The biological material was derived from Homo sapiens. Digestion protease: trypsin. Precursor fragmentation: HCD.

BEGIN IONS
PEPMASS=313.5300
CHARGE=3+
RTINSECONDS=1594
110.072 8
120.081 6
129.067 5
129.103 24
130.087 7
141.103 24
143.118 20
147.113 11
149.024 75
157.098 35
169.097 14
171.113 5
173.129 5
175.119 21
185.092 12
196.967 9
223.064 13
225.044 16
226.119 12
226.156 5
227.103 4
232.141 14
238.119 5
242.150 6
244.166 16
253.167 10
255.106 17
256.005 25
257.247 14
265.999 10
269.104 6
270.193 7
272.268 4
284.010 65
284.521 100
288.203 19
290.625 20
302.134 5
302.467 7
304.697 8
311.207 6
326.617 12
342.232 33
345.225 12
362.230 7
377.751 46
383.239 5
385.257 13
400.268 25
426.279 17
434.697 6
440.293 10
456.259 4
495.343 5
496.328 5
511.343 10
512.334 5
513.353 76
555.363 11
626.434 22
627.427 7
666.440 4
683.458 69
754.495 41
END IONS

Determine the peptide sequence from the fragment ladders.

Precursor m/z 313.5300, charge 3+, neutral mass 937.568 Da.

The y series is read from the C-terminus and starts from water plus a proton (19.018):
y1 147.113: +128.095 = K
y2 244.166: +97.053 = P
y3 400.268: +156.102 = R
y4 513.353: +113.085 = L/I
y5 626.434: +113.081 = L/I
y6 683.458: +57.024 = G
y7 754.495: +71.037 = A
Delta (MH+ - last y): 184.08 = a gap that may be P + S (this step gives no order)

From these steps alone: [184.08 Da]AGLLRPK. L is written for L/I.

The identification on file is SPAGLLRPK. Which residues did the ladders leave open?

SP accounts for the 184.08 gap (calc. 184.085).
The peptide's calculated mass is 937.571 Da.

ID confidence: confident, 99%
Peak identities: 147.11 (y1), 244.17 (y2), 400.27 (y3), 513.35 (y4), 626.43 (y5), 683.46 (y6), 342.23 (y6^2+), 754.50 (y7), 377.75 (y7^2+), 426.28 (y8^2+), 284.52 (y8^3+), 185.09 (b2), 129.10 (y1-H2O), 130.09 (y1-NH3), 226.16 (y2-H2O), 383.24 (y3-NH3), 495.34 (y4-H2O), 496.33 (y4-NH3), 238.12 (b3-H2O), 157.10 (a2), 226.12 (PAG internal), 242.15 (AGL internal)